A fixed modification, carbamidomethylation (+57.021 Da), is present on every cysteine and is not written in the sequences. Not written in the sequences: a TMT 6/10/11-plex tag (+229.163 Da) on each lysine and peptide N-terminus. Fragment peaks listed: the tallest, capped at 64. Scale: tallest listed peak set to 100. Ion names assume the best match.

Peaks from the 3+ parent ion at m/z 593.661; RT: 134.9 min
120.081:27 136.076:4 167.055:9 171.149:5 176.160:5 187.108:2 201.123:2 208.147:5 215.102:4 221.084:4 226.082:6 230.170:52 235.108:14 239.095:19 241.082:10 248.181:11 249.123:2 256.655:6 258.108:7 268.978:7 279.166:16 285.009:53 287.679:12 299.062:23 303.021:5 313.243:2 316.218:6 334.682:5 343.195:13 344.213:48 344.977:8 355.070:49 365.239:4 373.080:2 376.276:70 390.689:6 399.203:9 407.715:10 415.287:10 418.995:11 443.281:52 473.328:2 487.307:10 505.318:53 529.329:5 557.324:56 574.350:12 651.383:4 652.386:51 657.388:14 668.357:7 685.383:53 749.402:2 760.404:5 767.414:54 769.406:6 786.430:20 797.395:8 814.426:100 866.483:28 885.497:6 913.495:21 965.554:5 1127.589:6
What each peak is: y1 (376.276), y2 (505.318), y3 (652.386), y4 (767.414), y5 (866.483), y6 (965.554), b1 (344.213), b2 (443.281), b3 (557.324), b4 (685.383), b5 (814.426), b6 (913.495), b8 (1127.589), y2-18 (487.307), y4-18 (749.402), b4-17 (668.357), b5-17 (797.395), a1 (316.218), a2 (415.287), a3 (529.329), a4 (657.388), a5 (786.430), a6 (885.497), internal-VD-28 (187.108), internal-VD (215.102), internal-QE (258.108), Imm-F (120.081), tag ion (230.170)
Potential peptides:
1. NVNQEVVDFEK | 0.99
Modified residues: only the fixed ones
Calculated mass: 1777.9616 Da
Matched intensity: 68%
Backbone bonds with an ion: 10 of 10
Source protein: Protein HTATIP2 (HTATIP2, Q9BUP3)
Location: 64-74
Protein's organism: Homo sapiens
Stretches of unproven order: none

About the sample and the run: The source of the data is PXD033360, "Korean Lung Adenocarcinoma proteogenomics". The sample material stems from Homo sapiens. The sample: material: lung tissue; clinical group: never-smoker lung adenocarcinoma without EGFR or ALK alteration; extract: tryptic peptides, high-pH reversed-phase fraction, global proteome; fraction: 3. Enzymatic digestion was performed using trypsin. These are HCD spectra acquired on Q Exactive.